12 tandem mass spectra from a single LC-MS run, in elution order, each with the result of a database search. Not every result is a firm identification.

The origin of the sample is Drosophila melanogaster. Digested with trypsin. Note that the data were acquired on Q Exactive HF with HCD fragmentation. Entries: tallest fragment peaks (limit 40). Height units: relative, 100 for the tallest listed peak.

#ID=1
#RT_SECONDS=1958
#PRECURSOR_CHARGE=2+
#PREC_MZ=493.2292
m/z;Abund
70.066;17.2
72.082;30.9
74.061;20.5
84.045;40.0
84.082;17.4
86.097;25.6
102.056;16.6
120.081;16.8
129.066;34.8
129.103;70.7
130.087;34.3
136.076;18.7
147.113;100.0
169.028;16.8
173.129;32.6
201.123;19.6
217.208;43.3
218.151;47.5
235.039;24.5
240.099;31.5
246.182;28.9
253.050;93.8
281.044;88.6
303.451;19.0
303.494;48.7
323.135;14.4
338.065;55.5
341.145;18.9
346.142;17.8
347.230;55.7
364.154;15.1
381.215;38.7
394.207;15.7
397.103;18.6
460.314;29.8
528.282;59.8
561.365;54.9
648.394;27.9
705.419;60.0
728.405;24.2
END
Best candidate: C[+47.9847]EGSTLTVK
Chance of being right: 40%
Not ruled out: anything else (confidence 60%)
Precursor neutral mass: 984.444 Da
Interpreted peaks: 147.11 [y1], 246.18 [y2], 347.23 [y3], 460.31 [y4], 561.37 [y5], 648.39 [y6], 705.42 [y7], 281.04 [b2], 338.07 [b3], 129.10 [y1-H2O], 130.09 [y1-NH3], 253.05 [a2], 173.13 [int. TV-CO], 201.12 [int. TV], 72.08 [Imm-V], 74.06 [Imm-T], 84.05 [Imm-E-H2O], 84.08 [Imm-K-NH3], 86.10 [Imm-L/I], 102.06 [Imm-E]

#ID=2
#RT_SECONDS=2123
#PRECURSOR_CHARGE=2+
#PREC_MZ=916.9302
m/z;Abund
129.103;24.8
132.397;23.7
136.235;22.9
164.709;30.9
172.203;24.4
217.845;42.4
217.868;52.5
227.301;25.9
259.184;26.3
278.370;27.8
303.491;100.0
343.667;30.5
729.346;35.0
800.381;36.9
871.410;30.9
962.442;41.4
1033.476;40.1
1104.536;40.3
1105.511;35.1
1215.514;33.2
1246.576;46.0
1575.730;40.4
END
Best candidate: KEAEEAAAAAEQAASEEK
Chance of being right: 90%
Not ruled out: none close
Chemical formula: C74H121N21O33
Error: +1.2 ppm
Explained intensity: 41%
Bonds covered: 5 of 17
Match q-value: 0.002
Precursor neutral mass: 1831.846 Da
Interpreted peaks: 962.44 [y9], 1033.48 [y10], 1104.54 [y11], 1246.58 [y13], 1575.73 [y16], 729.35 [b7], 800.38 [b8], 871.41 [b9], 129.10 [y1-H2O]

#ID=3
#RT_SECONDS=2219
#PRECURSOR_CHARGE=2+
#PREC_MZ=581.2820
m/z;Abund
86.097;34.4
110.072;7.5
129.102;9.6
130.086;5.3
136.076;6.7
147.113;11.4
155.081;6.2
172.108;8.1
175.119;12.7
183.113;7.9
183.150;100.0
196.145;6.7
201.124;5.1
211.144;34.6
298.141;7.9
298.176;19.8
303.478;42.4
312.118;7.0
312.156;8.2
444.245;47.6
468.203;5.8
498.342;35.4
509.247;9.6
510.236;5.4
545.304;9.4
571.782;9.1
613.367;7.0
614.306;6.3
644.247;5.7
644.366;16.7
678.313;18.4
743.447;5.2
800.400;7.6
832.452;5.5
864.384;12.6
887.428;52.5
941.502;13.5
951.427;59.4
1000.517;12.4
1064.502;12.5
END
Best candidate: PLSWSM(ox)PAEK
Chance of being right: 99%
Not ruled out: none close
Chemical formula: C52H80N12O16S
Error: -3.6 ppm
Explained intensity: 63%
Bonds covered: 6 of 9
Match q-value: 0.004
Precursor neutral mass: 1160.549 Da
Interpreted peaks: 147.11 [y1], 444.25 [y4], 678.31 [y6], 864.38 [y7], 951.43 [y8], 1064.50 [y9], 211.14 [b2], 298.18 [b3], 129.10 [y1-H2O], 130.09 [y1-NH3], 887.43 [y8-CH4SO], 183.15 [a2], 183.11 [int. LS-H2O], 201.12 [int. LS], 298.14 [int. PAE], 86.10 [Imm-L/I]

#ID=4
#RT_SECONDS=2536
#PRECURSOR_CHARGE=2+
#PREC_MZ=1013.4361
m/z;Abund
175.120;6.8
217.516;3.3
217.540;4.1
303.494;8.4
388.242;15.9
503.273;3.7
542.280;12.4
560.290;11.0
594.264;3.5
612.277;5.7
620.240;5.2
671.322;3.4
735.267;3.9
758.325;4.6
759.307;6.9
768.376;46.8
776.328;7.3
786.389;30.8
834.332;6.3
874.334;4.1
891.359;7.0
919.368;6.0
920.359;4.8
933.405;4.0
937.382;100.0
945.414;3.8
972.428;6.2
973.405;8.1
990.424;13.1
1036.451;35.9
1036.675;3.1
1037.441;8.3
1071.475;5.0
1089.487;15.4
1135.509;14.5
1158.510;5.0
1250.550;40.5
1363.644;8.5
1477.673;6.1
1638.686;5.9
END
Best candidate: GVSGSC[+58.0055]NIDVVC[+47.9847]PEGDGRR
Chance of being right: 40%
Not ruled out: anything else (confidence 60%)
Precursor neutral mass: 2024.858 Da
Interpreted peaks: 175.12 [y1], 388.24 [y3], 503.27 [y4], 560.29 [y5], 786.39 [y7], 937.38 [y8], 1036.45 [y9], 1135.51 [y10], 1250.55 [y11], 1363.64 [y12], 1477.67 [y13], 1638.69 [y14], 776.33 [b8], 891.36 [b9], 990.42 [b10], 1089.49 [b11], 542.28 [y5-H2O], 671.32 [y6-H2O], 768.38 [y7-H2O], 919.37 [y8-H2O], 920.36 [y8-NH3], 758.33 [b8-H2O], 759.31 [b8-NH3], 874.33 [b9-NH3], 973.41 [b10-NH3], 1071.48 [b11-H2O], 612.28 [int. PEGDGR]

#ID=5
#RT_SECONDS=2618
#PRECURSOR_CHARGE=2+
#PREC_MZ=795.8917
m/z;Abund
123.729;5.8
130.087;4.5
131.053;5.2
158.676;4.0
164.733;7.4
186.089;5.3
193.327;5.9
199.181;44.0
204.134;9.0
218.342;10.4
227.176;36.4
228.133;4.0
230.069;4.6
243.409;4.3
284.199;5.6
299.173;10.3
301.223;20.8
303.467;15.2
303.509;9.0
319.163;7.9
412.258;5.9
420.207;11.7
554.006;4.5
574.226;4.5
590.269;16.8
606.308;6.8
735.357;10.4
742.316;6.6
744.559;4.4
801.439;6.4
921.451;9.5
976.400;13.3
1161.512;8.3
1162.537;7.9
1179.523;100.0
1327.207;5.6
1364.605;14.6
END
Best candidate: ILGQPC[+58.0055]SVESVTN[+0.9840]GK
Chance of being right: 90%
Not ruled out: none close
Precursor neutral mass: 1589.769 Da
Interpreted peaks: 204.13 [y2], 319.16 [y3], 420.21 [y4], 606.31 [y6], 735.36 [y7], 921.45 [y9], 1179.52 [y11], 590.27 [y11^2], 1364.61 [y13], 227.18 [b2], 284.20 [b3], 412.26 [b4], 130.09 [y1-NH3], 1161.51 [y11-H2O], 199.18 [a2], 186.09 [int. GQ], 299.17 [int. LGQ]

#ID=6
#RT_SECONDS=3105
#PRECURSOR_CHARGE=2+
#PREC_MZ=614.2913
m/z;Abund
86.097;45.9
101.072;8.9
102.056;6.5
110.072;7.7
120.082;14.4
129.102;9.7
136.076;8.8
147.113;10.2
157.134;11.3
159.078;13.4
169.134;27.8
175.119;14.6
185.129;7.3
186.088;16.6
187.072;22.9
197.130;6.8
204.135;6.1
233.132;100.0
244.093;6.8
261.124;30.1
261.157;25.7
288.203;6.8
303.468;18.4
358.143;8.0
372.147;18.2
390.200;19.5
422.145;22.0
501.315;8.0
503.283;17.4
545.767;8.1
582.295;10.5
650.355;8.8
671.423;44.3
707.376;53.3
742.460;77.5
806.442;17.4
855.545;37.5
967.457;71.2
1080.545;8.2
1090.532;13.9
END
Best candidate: M[+15.9949]IC[+58.0055]VGFLEGGK
Chance of being right: 90%
Not ruled out: none close
Precursor neutral mass: 1226.568 Da
Interpreted peaks: 147.11 [y1], 204.14 [y2], 261.16 [y3], 390.20 [y4], 503.28 [y5], 650.36 [y6], 707.38 [y7], 806.44 [y8], 967.46 [y9], 1080.55 [y10], 261.12 [b2], 422.15 [b3], 129.10 [y1-H2O], 197.13 [b2-CH4SO], 358.14 [b3-CH4SO], 233.13 [a2], 582.30 [precursor-CH4SO^2], 159.08 [int. EG-CO], 187.07 [int. EG], 244.09 [int. EGG], 86.10 [Imm-L/I], 102.06 [Imm-E], 120.08 [Imm-F]

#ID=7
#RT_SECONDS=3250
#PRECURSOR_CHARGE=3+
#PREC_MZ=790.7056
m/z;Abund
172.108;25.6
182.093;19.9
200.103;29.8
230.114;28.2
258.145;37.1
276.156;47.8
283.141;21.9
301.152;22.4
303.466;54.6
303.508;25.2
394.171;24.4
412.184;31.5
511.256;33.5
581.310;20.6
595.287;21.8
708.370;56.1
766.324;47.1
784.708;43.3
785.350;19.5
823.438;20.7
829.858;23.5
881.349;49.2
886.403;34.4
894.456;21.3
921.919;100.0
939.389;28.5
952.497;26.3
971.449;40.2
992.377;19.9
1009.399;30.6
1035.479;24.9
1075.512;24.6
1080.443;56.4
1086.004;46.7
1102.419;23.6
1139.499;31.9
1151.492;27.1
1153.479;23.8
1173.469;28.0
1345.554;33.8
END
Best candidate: QATQVALEALTAAAQDNSSSDEK + a sodium ion in place of a proton (+21.982 Da) (site open)
Chance of being right: 90%
Not ruled out: none close
Precursor neutral mass: 2369.095 Da
Interpreted peaks: 276.16 [y2], 766.32 [y7], 881.35 [y8], 1009.40 [y9], 1080.44 [y10], 1151.49 [y11], 829.86 [y16^2], 886.40 [y17^2], 921.92 [y18^2], 971.45 [y19^2], 1035.48 [y20^2], 1086.00 [y21^2], 200.10 [b2], 301.15 [b3], 258.15 [y2-H2O], 992.38 [y9-NH3], 182.09 [b2-H2O], 283.14 [b3-H2O], 412.18 [b4-NH3], 511.26 [b5-NH3], 581.31 [b6-H2O], 172.11 [a2], 784.71 [precursor-H2O^3], 230.11 [int. TQ]

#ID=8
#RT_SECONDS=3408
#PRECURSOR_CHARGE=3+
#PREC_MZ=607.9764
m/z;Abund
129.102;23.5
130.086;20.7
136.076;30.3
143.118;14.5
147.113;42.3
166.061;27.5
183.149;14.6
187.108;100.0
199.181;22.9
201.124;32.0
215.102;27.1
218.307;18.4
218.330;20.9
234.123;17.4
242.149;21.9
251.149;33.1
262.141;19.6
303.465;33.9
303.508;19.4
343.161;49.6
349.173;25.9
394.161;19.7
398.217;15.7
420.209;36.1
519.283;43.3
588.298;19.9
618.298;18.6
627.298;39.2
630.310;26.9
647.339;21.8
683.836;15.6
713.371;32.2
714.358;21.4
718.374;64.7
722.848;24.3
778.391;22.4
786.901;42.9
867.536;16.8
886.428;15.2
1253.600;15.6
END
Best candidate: DVQILPDTSLAQVASDK with a sodium ion in place of a proton (+21.982 Da) (unlocalised)
Chance of being right: 90%
Not ruled out: none close
Precursor neutral mass: 1820.907 Da
Interpreted peaks: 147.11 [y1], 262.14 [y2], 349.17 [y3], 420.21 [y4], 519.28 [y5], 647.34 [y6], 718.37 [y7], 1253.60 [y12], 627.30 [y12^2], 683.84 [y13^2], 215.10 [b2], 343.16 [b3], 129.10 [y1-H2O], 130.09 [y1-NH3], 630.31 [y6-NH3], 618.30 [y12-H2O^2], 886.43 [b8-H2O], 187.11 [a2], 201.12 [int. SL], 242.15 [int. QI]

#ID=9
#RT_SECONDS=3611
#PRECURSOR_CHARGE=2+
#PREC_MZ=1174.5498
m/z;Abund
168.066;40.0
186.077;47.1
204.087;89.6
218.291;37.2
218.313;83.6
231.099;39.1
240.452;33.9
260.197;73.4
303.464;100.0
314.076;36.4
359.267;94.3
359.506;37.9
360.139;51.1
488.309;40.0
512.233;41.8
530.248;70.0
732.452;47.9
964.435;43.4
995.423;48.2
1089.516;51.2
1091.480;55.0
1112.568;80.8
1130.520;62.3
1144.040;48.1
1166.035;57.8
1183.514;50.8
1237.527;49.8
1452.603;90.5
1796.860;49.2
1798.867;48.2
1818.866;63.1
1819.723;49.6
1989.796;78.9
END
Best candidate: AVTEEPINTSGDTDNFFEVLK plus a sodium ion in place of a proton (+21.982 Da), site not determined
Chance of being right: 40%
Not ruled out: anything else (confidence 60%)
Precursor neutral mass: 2347.085 Da
Interpreted peaks: 260.20 [y2], 359.27 [y3], 488.31 [y4], 1112.57 [y9], 1818.87 [y16], 1089.52 [y19^2], 530.25 [b5], 1452.60 [b14], 1130.52 [y20-NH3^2], 512.23 [b5-H2O], 1166.04 [precursor-NH3^2], 231.10 [int. TE]

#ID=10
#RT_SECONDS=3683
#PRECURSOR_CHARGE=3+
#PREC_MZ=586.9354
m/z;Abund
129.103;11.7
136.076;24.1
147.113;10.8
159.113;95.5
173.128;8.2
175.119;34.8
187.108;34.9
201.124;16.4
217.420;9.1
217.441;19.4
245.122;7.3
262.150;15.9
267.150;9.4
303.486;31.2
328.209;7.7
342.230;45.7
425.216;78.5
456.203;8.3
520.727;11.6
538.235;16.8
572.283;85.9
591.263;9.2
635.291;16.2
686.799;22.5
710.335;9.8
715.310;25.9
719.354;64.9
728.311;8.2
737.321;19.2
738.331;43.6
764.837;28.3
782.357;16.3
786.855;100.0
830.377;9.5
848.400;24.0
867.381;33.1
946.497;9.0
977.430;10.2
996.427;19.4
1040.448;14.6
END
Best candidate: SVVTPEFEEFFYSR, carrying a sodium ion in place of a proton (+21.982 Da) at an undetermined site
Chance of being right: 90%
Not ruled out: none close
Precursor neutral mass: 1757.784 Da
Interpreted peaks: 175.12 [y1], 262.15 [y2], 425.22 [y3], 572.28 [y4], 719.35 [y5], 848.40 [y6], 977.43 [y7], 686.80 [y10^2], 737.32 [y11^2], 786.86 [y12^2], 187.11 [b2], 635.29 [b6], 782.36 [b7], 1040.45 [b9], 245.12 [y2-NH3], 830.38 [y6-H2O], 728.31 [y11-H2O^2], 159.11 [a2], 173.13 [int. VT-CO], 201.12 [int. VT], 136.08 [Imm-Y]

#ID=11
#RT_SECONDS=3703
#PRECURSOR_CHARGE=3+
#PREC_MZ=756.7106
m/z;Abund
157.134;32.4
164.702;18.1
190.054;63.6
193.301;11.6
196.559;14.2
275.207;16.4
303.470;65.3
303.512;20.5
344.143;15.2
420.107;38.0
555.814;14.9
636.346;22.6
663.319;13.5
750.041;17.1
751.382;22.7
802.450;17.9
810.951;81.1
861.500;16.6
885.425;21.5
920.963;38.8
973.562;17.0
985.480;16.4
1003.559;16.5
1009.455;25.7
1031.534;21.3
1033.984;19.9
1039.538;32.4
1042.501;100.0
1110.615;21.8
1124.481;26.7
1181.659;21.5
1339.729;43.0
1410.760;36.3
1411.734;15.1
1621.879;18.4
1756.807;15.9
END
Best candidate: no reliable match
Precursor neutral mass: 2267.110 Da

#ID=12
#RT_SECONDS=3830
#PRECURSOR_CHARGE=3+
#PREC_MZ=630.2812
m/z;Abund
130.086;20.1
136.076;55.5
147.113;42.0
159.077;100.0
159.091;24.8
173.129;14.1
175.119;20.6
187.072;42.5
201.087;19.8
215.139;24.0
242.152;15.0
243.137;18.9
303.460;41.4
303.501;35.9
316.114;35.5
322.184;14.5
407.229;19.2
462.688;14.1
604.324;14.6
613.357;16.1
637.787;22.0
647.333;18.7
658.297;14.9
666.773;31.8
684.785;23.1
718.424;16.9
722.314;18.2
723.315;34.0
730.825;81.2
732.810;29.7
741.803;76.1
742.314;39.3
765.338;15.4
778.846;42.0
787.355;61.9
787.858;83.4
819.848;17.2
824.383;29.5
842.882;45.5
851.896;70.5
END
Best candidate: DAELWAEVLSESNPYK with a calcium ion in place of two protons (+37.947 Da) (unlocalised)
Chance of being right: 40%
Not ruled out: anything else (confidence 60%)
Precursor neutral mass: 1887.822 Da
Interpreted peaks: 147.11 [y1], 407.23 [y3], 824.38 [y7], 637.79 [y11^2], 730.83 [y12^2], 787.36 [y13^2], 851.90 [y14^2], 187.07 [b2], 316.11 [b3], 130.09 [y1-NH3], 722.31 [y12-NH3^2], 778.85 [y13-NH3^2], 842.88 [y14-H2O^2], 159.08 [a2], 201.09 [int. AE], 215.14 [int. EL-CO], 243.14 [int. EL], 136.08 [Imm-Y], 159.09 [Imm-W], 787.86 [y13^2 M+1]